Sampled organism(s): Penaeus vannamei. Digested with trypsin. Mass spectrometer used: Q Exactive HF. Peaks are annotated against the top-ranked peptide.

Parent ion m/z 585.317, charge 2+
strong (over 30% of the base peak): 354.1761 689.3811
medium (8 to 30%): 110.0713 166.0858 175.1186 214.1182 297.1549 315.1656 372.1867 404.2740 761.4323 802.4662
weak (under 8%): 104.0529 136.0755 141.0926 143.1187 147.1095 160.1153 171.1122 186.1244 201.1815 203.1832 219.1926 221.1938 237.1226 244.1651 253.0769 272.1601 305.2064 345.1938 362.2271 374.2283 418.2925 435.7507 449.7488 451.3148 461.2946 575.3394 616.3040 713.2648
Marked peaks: [(689.3811, "b4+"), (166.0858, "y1+"), (802.4662, "b5+"), (104.0529, "immonium M"), (575.3394, "b3+"), (237.1226, "y2+"), (461.2946, "b2+"), (362.2271, "b1+")]
Best hit: [iTRAQ8plex]-GVNNIMAF
Match probability: 99%
Lower-ranked matches: none
PTMs: an iTRAQ 8-plex tag on the N-terminus; Formula: C45[13C]7H84N13[15N]O14S; Intensity explained: 19%; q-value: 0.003; Taxon: Penaeus vannamei; Neutral mass: 1168.619 Da; Stretches of unproven order: none